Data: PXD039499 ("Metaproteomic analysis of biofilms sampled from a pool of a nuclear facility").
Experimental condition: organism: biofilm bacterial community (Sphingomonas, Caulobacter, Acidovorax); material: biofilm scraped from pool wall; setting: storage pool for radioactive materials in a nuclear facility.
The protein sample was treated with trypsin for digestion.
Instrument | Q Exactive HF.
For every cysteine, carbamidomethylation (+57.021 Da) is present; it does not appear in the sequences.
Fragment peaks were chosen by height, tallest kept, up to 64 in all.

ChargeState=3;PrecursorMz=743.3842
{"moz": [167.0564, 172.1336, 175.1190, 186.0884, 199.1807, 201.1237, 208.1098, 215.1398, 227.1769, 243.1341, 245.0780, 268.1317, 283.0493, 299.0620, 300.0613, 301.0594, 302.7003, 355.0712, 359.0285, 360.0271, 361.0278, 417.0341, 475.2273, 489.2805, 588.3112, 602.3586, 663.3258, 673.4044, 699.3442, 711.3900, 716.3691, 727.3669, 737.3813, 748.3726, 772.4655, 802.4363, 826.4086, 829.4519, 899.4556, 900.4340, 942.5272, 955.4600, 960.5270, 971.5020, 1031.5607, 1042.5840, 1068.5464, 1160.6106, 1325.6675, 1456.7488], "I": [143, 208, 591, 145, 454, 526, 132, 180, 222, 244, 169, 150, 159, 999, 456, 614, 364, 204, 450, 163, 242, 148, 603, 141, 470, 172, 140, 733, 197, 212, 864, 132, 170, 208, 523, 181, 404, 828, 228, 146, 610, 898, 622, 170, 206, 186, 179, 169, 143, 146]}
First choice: RQNQLADEIEAGMVAINTVR
ID confidence: 0.99
Close rivals: none close
Matched intensity: 36% | Backbone bonds with an ion: 12 of 19 | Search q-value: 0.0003
Fragment ions:
* 175.1190 = y1
* 489.2805 = y4
* 602.3586 = y5
* 673.4044 = y6
* 772.4655 = y7
* 960.5270 = y9
* 1031.5607 = y10
* 1160.6106 = y11
* 711.3900 = b6
* 826.4086 = b7
* 955.4600 = b8
* 1068.5464 = b9
* 1325.6675 = b12
* 663.3258 = b12++
* 942.5272 = y9-H2O
* 737.3813 = parent-H2O+++